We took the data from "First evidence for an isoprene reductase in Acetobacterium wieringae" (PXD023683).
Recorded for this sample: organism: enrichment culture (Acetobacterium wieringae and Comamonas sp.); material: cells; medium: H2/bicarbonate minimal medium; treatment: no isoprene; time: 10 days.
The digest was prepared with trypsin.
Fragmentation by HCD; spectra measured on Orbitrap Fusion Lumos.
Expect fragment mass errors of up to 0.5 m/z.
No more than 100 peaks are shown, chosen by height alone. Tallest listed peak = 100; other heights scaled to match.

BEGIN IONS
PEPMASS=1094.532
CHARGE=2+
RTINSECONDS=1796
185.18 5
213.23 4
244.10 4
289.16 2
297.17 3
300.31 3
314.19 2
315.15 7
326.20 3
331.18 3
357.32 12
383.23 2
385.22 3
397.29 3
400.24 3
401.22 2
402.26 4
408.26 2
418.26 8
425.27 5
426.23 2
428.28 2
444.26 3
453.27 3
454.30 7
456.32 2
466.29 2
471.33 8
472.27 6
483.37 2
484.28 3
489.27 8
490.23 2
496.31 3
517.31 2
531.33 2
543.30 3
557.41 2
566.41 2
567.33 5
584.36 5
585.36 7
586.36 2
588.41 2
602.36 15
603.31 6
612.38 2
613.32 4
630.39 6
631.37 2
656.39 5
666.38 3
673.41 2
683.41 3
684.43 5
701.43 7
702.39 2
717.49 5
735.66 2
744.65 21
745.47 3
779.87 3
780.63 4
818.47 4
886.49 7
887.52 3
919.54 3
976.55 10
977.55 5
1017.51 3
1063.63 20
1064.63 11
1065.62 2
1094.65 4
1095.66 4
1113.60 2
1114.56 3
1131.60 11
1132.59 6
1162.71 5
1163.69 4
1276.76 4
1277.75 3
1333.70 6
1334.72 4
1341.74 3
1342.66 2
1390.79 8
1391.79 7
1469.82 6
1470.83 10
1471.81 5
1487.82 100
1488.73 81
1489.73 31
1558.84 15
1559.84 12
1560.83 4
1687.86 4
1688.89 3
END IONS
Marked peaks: [(357.32, "y3"), (471.33, "y4"), (602.36, "y5"), (717.49, "y6"), (818.47, "y7"), (919.54, "y8"), (976.55, "y9"), (1063.63, "y10"), (1162.71, "y11"), (1276.76, "y12"), (1333.70, "y13"), (1390.79, "y14"), (1487.82, "y15"), (744.65, "y15^2+"), (1558.84, "y16"), (1687.86, "y17"), (213.23, "b2"), (300.31, "b3"), (630.39, "b6"), (701.43, "b7"), (1471.81, "b16"), (454.30, "y4-17"), (584.36, "y5-18"), (585.36, "y5-17"), (1469.82, "y15-18"), (1470.83, "y15-17"), (483.37, "b5-18"), (484.28, "b5-17"), (612.38, "b6-18"), (613.32, "b6-17"), (683.41, "b7-18"), (684.43, "b7-17"), (185.18, "a2"), (673.41, "a7"), (586.36, "y5-17 M+1"), (603.31, "y5 M+1"), (631.37, "b6 M+1"), (702.39, "b7 M+1"), (977.55, "y9 M+1"), (1064.63, "y10 M+1"), (1163.69, "y11 M+1"), (1277.75, "y12 M+1"), (1334.72, "y13 M+1"), (1391.79, "y14 M+1"), (1488.73, "y15 M+1"), (1559.84, "y16 M+1"), (1688.89, "y17 M+1")]
Possible identities:
1. LVSSNEAPGGNVSGTTDMNPIK, 0.99
Share of listed intensity explained: 68% | Precursor neutral mass: 2187.049 Da | Residues whose order the peaks leave open: L1-V2, S4-N5, P20-K22